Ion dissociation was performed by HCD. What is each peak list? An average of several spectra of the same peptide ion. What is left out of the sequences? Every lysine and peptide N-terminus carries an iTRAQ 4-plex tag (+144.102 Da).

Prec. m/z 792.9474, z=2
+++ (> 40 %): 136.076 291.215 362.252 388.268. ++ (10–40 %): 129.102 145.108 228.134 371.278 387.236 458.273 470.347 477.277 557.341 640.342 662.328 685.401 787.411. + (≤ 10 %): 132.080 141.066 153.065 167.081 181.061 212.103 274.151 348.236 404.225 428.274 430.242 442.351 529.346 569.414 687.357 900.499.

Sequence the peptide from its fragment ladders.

Neutral precursor mass: 1583.880 Da, from m/z 792.9474 at charge 2+.

In the y series, reading runs from the C-terminus and begins at water plus a proton (19.018):
y1 291.215: +272.197 = K(+144.10)
y2 362.252: +71.037 = A
y3 477.277: +115.025 = D
y4 640.342: +163.065 = Y
y5 787.411: +147.069 = F
y6 900.499: +113.088 = L/I
Whole peptide (MH+) minus the last y ion: 684.39 = a gap, left open

b series, N-terminal residue first, counted from a proton (1.007):
b1 274.151: +273.144 = E with the terminal +144.10
b2 387.236: +113.085 = L/I
b3 458.273: +71.037 = A
b4 557.341: +99.068 = V
b5 685.401: +128.060 = Q

So the match is ELAVQIFYDAK, and its mass works out to 1583.880 Da. The steps do not tell L from I, so the letters chosen there are not shown by the ladders.

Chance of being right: 99%
What each peak is: 136.076 = imm. Y, 145.108 = whole tag, 228.134 = internal VQ, 274.151 = b(1), 291.215 = y(1), 362.252 = y(2), 387.236 = b(2), 458.273 = b(3), 477.277 = y(3), 529.346 = a(4), 557.341 = b(4), 640.342 = y(4), 685.401 = b(5), 787.411 = y(5), 900.499 = y(6)